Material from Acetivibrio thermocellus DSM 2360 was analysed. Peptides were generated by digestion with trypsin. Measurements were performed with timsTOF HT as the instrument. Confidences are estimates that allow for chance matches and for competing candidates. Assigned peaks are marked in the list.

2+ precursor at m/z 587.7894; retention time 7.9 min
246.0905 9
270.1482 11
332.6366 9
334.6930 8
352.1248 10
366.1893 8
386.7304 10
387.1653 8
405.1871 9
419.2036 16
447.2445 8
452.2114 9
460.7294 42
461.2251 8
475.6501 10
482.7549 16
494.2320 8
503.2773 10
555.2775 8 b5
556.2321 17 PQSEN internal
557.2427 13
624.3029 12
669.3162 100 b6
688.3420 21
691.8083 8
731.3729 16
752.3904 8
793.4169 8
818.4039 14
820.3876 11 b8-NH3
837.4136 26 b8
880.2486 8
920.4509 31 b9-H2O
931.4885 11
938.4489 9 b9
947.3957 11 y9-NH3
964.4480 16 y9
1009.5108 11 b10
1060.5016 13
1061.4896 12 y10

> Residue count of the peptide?
11 residues in total.

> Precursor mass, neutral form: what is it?
The calculation (m/z − 1.00728) × 2 returns 1173.564 Da.

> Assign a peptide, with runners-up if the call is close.
IPQSENPATAF
Confidence: 99%